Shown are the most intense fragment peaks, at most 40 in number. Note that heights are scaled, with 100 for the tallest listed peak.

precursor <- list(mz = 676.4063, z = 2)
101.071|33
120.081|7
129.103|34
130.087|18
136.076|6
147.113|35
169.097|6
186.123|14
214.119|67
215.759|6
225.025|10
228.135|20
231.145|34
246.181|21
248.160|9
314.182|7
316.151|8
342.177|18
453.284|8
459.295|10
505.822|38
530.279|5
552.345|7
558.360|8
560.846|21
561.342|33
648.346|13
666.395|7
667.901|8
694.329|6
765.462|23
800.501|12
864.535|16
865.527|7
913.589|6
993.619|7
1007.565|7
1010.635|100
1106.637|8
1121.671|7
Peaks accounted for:
* 147.113 = y1
* 246.181 = y2
* 459.295 = y4
* 558.360 = y5
* 800.501 = y7
* 913.589 = y8
* 1010.635 = y9
* 505.822 = y9++
* 214.119 = b3
* 342.177 = b4
* 1007.565 = b10
* 1106.637 = b11
* 129.103 = y1-H2O
* 130.087 = y1-NH3
* 993.619 = y9-NH3
* 1121.671 = y10-NH3
* 561.342 = y10-NH3++
* 648.346 = b7-H2O
* 186.123 = a3
* 314.182 = a4
* 667.901 = prec-NH3++
* 228.135 = int. VQ
* 453.284 = int. PLNK
* 666.395 = int. PLNKVN
* 101.071 = imm(Q)
Matches:
1. GGVQPLNKVNVVK [0.99]
Modified residues: none
Calculated mass: 1350.7983 Da
Explained intensity: 76%
Protein match: Ribosomal protein L32 (Esi_0082_0012, D8LTG6)

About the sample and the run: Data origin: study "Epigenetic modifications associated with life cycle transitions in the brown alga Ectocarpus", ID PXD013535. Origin (species): Ectocarpus siliculosus. Experimental condition: strain: Ec32; material: histones from isolated nuclei; extract: acid-extracted histones, SDS-PAGE gel band, protease digest. The protease used was trypsin. Precursors were fragmented using HCD; instrument: Q Exactive HF-X.